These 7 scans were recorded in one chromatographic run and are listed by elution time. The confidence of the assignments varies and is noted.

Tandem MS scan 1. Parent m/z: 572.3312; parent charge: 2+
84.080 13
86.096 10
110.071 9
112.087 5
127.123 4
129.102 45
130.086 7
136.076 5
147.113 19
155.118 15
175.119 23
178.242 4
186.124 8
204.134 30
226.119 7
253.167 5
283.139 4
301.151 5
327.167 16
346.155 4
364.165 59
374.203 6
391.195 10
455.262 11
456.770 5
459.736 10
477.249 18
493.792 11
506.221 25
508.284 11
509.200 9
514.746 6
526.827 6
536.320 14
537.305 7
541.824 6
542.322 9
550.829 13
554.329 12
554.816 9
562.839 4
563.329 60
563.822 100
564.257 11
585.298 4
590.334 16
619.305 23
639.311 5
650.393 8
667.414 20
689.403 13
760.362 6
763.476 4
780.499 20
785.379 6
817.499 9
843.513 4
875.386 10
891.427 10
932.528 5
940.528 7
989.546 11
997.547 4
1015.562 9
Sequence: [Delta:H(2)C(2)]-KGDKVIIC[Carbamidomethyl]GK
Estimated confidence: probable
Matched intensity: 66%; Backbone bonds with an ion: 9 of 9; Measured neutral mass: 1142.648 Da; Order not shown by the fragments: none
Assigned peaks:
ion	m/z
immonium K-17	84.080
immonium L/I	86.096
a1	127.123
y1-18	129.102
y1-17	130.086
y1	147.113
b1	155.118
y2-18	186.124
y2	204.134
internal GDK	301.151
b3	327.167
y3-18	346.155
y3	364.165
b4	455.262
y4	477.249
b5-18	536.320
b5-17	537.305
b5	554.329
p-18^2+	563.329
p-17^2+	563.822
y5	590.334
b6-17	650.393
b6	667.414
y6	689.403
b7-17	763.476
b7	780.499
y7	817.499
y8	932.528
b8	940.528
y9	989.546
b9	997.547

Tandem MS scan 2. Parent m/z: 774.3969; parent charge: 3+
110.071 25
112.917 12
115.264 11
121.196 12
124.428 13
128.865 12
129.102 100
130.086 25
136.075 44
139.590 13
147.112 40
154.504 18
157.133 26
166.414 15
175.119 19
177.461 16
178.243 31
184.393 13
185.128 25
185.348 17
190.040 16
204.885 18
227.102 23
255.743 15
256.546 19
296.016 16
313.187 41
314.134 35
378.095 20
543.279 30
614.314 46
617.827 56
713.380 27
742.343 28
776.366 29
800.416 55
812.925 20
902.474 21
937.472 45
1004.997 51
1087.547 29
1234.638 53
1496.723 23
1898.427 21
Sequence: IAQPTDAKFDPSIHSVALN[Ammonia-loss]GEK
Estimated confidence: favoured
Measured neutral mass: 2320.169 Da
Assigned peaks:
ion	m/z
immonium H	110.071
y1-18	129.102
y1-17	130.086
y1	147.112
a2	157.133
b2	185.128
b3	313.187
internal PTD	314.134
y5	543.279
y6	614.314
y12^2+	617.827
y7	713.380
y8	800.416
y15^2+	812.925
y9	937.472
y19^2+	1004.997
b10	1087.547
y12	1234.638
y14	1496.723

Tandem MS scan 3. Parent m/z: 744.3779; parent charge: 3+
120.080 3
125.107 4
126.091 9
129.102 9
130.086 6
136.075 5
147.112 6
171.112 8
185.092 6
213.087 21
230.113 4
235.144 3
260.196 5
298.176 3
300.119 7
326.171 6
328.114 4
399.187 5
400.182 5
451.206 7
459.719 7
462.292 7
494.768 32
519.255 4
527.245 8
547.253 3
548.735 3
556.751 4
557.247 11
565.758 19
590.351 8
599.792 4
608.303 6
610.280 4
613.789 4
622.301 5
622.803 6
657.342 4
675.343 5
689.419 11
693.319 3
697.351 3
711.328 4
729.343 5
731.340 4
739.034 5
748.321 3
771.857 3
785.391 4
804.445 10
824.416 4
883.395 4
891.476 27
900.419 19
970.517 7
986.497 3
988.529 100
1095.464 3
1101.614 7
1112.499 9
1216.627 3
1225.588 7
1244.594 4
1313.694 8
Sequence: [Acetyl]-KNDFKQDPDIPSDVQTTLK
Estimated confidence: probable
Chemical formula: C97H155N25O35; Matched intensity: 83%; Backbone bonds with an ion: 14 of 18; Measured neutral mass: 2230.112 Da; Order not shown by the fragments: N2-D3, Q6-D7, P8-D9
Assigned peaks:
ion	m/z
immonium F	120.080
y1-18	129.102
y1-17	130.086
y1	147.112
b1	171.112
internal PS	185.092
internal DP	213.087
internal QT	230.113
y2	260.196
internal IPS	298.176
internal PSD	300.119
internal PDI	326.171
internal DPD	328.114
internal PSDV	399.187
b3	400.182
b7-17^2+	451.206
b7^2+	459.719
y4	462.292
y9^2+	494.768
a4	519.255
internal PSDVQ	527.245
b4	547.253
b9-18^2+	556.751
b9-17^2+	557.247
b9^2+	565.758
y5	590.351
b10-17^2+	613.789
b10^2+	622.301
b10^2+ 13C	622.803
b5	675.343
y6	689.419
b13^2+	771.857
b6-18	785.391
y7	804.445
y8	891.476
b7-18	900.419
y9-18	970.517
y9	988.529
y10	1101.614
b9-18	1112.499
b10-18	1225.588
y12	1313.694

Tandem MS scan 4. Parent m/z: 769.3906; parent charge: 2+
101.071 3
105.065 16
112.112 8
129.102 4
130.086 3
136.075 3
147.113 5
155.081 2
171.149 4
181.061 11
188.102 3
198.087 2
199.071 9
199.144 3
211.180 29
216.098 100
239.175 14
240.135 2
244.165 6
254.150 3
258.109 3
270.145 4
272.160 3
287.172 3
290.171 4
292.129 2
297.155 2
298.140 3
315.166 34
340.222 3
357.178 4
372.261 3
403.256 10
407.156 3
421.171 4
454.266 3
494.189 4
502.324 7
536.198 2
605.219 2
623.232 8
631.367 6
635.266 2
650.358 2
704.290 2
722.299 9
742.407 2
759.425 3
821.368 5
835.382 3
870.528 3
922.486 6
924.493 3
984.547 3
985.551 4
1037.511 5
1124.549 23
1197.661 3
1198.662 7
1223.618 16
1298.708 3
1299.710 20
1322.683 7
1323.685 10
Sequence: SQVVSDYQEVLE[Methyl]K
Estimated confidence: probable
Chemical formula: C67H108N16O25; Matched intensity: 62%; Backbone bonds with an ion: 11 of 12; Measured neutral mass: 1536.767 Da; Order not shown by the fragments: S1-Q2
Assigned peaks:
ion	m/z
immonium Q	101.071
y1-18	129.102
y1-17	130.086
immonium Y	136.075
y1	147.113
internal VV-28	171.149
a2	188.102
b2-18	198.087
b2-17	199.071
internal VV	199.144
b2	216.098
internal QE	258.109
y2-18	272.160
a3	287.172
y2	290.171
internal YQ	292.129
b3-18	297.155
b3-17	298.140
b3	315.166
internal QEV	357.178
y3	403.256
internal DYQ	407.156
internal YQE	421.171
internal SDYQ	494.189
y4	502.324
internal DYQE	536.198
y5	631.367
y6	759.425
y7	922.486
y8	1037.511
y9	1124.549
y10	1223.618
y11	1322.683
y11 13C	1323.685

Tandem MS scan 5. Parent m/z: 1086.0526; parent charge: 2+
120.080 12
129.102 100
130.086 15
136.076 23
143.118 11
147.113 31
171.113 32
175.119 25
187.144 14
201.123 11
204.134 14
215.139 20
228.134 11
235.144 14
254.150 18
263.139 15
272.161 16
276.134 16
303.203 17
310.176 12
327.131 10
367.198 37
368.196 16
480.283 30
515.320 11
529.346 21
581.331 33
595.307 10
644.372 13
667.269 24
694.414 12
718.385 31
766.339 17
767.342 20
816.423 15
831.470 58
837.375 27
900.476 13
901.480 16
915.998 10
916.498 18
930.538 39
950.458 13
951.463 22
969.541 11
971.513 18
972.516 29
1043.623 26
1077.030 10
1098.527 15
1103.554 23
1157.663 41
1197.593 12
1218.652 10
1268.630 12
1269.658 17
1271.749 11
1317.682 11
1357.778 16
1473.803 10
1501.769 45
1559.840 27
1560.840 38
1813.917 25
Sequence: DIKPTNPSTIMGVGDDAAVLR via the M+1 peak
Estimated confidence: favoured
Other candidates: DIKPTN[Deamidated]PSTIMGVGDDAAVLR (outside chance)
Measured neutral mass: 2170.091 Da (M+1 peak)
Assigned peaks (first sequence):
ion	m/z
y1	175.119
a2	201.123
y5	529.346
y6	644.372
y8	816.423
y19^2+	971.513
y10	972.516
y11	1103.554
y13	1317.682
y15	1501.769
y18	1813.917

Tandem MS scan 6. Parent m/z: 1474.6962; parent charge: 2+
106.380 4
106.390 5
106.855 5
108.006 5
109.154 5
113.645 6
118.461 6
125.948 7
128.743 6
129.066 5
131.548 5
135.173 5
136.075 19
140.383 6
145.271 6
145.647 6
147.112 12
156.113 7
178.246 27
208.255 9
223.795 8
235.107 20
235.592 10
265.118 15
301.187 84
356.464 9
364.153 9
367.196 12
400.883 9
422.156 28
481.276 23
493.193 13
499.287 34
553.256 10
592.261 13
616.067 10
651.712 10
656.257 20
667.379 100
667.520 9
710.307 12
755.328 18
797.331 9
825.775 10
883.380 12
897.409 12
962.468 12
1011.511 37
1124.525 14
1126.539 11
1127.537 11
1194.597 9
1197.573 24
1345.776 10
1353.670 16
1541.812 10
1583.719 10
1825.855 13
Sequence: YAYEEVQQLLEDN[Deamidated]GVVDGTGEPAPAPGK via the M+1 peak
Estimated confidence: favoured
Measured neutral mass: 2947.378 Da (M+1 peak)
Assigned peaks:
ion	m/z
immonium Y	136.075
y1	147.112
b2	235.107
y3	301.187
internal AYE	364.153
internal YEE	422.156
internal AYEE	493.193
b5	656.257
b6	755.328
b7	883.380
b9	1124.525

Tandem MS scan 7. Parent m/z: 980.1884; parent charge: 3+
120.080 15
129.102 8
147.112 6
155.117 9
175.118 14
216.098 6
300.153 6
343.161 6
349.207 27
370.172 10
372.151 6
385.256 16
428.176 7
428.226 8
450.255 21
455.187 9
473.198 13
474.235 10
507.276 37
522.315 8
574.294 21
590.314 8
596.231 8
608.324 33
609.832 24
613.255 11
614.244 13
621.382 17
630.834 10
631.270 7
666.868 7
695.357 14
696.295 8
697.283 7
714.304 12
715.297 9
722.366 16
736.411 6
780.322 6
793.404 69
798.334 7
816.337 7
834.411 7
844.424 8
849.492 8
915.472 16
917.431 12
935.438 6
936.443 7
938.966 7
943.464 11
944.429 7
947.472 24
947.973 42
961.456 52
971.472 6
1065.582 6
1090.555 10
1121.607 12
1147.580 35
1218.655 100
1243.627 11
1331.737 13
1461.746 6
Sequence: [Delta:H(2)C(2)]-TKGGM[Oxidation]IVDVFGIEAFLPGSQIDVHPIR
Estimated confidence: uncertain
Measured neutral mass: 2937.543 Da
Assigned peaks:
ion	m/z
immonium F	120.080
y1	175.118
internal GIE	300.153
internal PGSQ	370.172
y3	385.256
y4	522.315
b11^2+	574.294
y11^2+	609.832
y5	621.382
b12^2+	630.834
b13^2+	695.357
b14-17^2+	722.366
y6	736.411
b8	844.424
y7	849.492
b10	1090.555
y10	1121.607
b11	1147.580
y11	1218.655
b12-17	1243.627
y12	1331.737

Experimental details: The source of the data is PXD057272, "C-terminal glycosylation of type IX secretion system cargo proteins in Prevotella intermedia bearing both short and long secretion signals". The sample derives from Prevotella intermedia ATCC 25611 = DSM 20706. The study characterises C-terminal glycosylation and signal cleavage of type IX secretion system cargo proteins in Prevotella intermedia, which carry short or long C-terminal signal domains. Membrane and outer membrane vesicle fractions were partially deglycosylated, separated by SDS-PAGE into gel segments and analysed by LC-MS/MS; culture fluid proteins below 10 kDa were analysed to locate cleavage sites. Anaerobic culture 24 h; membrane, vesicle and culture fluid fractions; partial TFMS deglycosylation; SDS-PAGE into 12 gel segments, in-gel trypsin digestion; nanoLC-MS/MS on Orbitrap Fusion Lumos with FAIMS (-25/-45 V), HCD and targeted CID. Recorded for this sample: strain: ATCC 25611; medium: brain-heart infusion and tryptic soy broth with hemin, vitamin K and cysteine; time: 24 h growth. For digestion, trypsin was used. Data were collected on Orbitrap Fusion Lumos.